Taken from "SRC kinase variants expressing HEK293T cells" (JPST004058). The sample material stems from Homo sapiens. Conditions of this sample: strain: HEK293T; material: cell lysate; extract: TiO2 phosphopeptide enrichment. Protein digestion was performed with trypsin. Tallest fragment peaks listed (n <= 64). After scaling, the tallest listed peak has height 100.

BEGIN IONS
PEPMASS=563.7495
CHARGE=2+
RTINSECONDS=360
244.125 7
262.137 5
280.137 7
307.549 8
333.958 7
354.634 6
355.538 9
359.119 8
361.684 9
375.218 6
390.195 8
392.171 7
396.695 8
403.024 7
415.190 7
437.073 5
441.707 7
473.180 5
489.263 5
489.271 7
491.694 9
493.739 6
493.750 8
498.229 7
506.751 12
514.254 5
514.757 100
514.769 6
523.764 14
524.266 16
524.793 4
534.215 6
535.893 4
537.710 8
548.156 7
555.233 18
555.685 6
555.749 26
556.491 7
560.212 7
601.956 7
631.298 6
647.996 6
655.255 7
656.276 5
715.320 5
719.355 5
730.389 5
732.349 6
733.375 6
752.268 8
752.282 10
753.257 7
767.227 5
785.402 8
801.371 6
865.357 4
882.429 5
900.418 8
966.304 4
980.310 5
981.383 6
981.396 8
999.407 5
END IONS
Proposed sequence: ARS(ph)NENLDK - high
Mods: phosphorylation on S3
Formula: C41H72N15O20P
Calculated monoisotopic mass: 1125.4816 Da
Matched intensity: 32%
Source protein: UAP56-interacting factor (FYTTD1, Q96QD9)
Organism: Homo sapiens
Residues whose order the peaks leave open: A1-S3, N4-E5, D8-K9
Matched peaks: 514.757 [precursor-H3PO4^2], 555.233 [precursor-NH3^2], 752.268 [b_6], 244.125 [y_2-H2O], 441.707 [b_8-H3PO4^2], 801.371 [y_7-H3PO4], 375.218 [y_3], 732.349 [y_6], 715.320 [y_6-NH3], 262.137 [y_2], 489.263 [y_4], 865.357 [b_7]